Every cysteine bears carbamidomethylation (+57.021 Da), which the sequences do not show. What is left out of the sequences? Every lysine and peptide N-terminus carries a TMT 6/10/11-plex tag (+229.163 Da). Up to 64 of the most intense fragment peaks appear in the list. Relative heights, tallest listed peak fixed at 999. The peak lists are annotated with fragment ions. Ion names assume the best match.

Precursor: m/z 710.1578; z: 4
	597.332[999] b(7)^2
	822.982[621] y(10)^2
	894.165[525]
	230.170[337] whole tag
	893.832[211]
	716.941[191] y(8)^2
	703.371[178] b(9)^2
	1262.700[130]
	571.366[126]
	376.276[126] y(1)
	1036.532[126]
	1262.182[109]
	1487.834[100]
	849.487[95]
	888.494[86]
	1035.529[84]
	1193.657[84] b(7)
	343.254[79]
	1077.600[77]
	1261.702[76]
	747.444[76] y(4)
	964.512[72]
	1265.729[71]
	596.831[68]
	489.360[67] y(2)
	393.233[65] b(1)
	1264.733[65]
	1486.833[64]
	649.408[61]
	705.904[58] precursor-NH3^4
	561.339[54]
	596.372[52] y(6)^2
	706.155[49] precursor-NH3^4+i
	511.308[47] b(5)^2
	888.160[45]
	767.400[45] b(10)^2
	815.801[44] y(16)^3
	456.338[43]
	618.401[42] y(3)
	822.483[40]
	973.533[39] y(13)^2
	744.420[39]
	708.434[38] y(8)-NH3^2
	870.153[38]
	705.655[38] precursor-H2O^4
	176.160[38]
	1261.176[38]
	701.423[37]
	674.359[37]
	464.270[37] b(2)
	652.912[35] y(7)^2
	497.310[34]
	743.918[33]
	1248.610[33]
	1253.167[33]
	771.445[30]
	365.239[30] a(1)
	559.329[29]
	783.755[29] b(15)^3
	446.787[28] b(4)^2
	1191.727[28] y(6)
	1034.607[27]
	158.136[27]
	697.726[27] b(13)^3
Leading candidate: YAAKEGDPDQLSKEELK (prob. 99%)
Modifications: only the fixed ones
Bonds covered: 12 of 16
Taxon: Mus musculus
Precursor neutral mass: 2836.602 Da
Probable second peptide in the scan: LIDAETTAK, charge 2, m/z 710.43; its peaks: b(2) (456.338); b(3) (571.366); y(4) (649.408); b(5) (771.445); y(6) (849.487); y(7) (964.512); y(8) (1077.600)

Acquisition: Sample: Mus musculus. Digested with trypsin. Fragmentation was carried out by HCD, with Orbitrap Exploris 240 as the instrument.